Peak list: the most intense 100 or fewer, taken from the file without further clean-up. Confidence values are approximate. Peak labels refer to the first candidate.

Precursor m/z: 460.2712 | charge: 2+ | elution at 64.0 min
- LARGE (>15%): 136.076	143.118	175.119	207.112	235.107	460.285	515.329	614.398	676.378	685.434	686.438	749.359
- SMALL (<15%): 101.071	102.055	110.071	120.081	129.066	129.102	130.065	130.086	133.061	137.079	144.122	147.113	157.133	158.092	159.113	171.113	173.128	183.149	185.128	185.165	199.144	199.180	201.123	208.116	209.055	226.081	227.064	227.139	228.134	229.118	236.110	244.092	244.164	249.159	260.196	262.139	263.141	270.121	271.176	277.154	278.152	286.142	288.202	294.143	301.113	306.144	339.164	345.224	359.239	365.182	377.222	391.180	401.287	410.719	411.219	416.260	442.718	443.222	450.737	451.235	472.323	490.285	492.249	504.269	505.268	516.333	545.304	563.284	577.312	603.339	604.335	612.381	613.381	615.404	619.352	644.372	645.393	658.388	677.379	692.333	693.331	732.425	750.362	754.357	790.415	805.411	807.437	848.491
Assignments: y1 +R at 175.119, y2 +L at 288.202, y3 +Q at 416.260, y4 +V at 515.329, y5 +V at 614.398, y6 +A at 685.434, y7 +Y at 848.491, b2 +AY at 235.107, b3 +A at 306.144, y1-17 at 158.092, y2-17 at 271.176, a2 at 207.112, a3 at 278.152, internal VV at 199.144, immonium Q at 101.071, immonium Y at 136.076, immonium Y isotope at 137.079, a2 isotope at 208.116, b2 isotope at 236.110, y4 isotope at 516.333, y5 isotope at 615.404, y6 isotope at 686.438
Interpretation: AYAVVQLR
Posterior probability: 99%
Calculated monoisotopic mass: 918.5287 Da | Bond coverage: 7 of 7 | Order taken from the database: none
Probably mixed in: GLGDSMALR, 2+, precursor 460.24. Ions: b2 at 171.113, b3 at 228.134, y3 at 359.239, y5 at 577.312, y6 at 692.333, y7 at 749.359

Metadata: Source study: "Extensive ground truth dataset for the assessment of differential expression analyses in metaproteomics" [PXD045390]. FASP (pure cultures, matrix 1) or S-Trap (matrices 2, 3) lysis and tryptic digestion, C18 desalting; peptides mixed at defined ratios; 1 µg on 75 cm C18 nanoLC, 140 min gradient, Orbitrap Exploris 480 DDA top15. The peptides come from proteins digested with trypsin. The spectra come from Orbitrap Exploris 480, and fragmentation was by HCD.